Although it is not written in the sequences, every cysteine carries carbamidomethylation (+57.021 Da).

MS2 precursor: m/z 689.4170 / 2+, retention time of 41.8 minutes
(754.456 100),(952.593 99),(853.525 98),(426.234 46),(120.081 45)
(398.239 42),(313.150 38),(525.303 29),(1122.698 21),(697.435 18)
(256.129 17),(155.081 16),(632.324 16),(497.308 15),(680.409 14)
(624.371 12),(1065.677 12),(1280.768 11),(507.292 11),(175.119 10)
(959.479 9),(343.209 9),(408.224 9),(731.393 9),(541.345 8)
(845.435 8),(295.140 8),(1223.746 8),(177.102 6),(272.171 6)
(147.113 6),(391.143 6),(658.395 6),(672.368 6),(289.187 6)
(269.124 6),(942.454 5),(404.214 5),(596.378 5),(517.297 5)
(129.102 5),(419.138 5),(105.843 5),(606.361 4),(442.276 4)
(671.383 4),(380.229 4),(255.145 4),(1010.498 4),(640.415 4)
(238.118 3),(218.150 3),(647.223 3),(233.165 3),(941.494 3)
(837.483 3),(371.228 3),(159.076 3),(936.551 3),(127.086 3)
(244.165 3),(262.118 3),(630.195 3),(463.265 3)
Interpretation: PGTGIVVGGVVVAPR
Probability: 99%
Modifications: none; Molecular formula: C62H108N18O17; Monoisotopic mass: 1376.8140 Da; Precursor error: +4.0 ppm; Residues whose order the peaks leave open: none
Interpreted peaks: a(2) (127.086), b(2) (155.081), int(GT) (159.076), y(1) (175.119), b(3)-H2O (238.118), y(2)-NH3 (255.145), b(3) (256.129), y(2) (272.171), b(4)-H2O (295.140), b(4) (313.150), y(3) (343.209), int(TGIV) (371.228), a(5) (398.239), b(5)-H2O (408.224), b(5) (426.234), y(4) (442.276), a(6) (497.308), b(6)-H2O (507.292), b(6) (525.303), y(5) (541.345), a(7) (596.378), b(7)-H2O (606.361), b(7) (624.371), y(6) (640.415), prec-H2O++ (680.409), y(7) (697.435), y(8) (754.456), b(10) (837.483), y(9) (853.525), b(11) (936.551), y(10) (952.593), y(11) (1065.677), y(12) (1122.698), y(13) (1223.746), y(14) (1280.768)

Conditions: Peptides were produced with trypsin as the protease. Spectra were recorded on Orbitrap Exploris 480 using HCD fragmentation.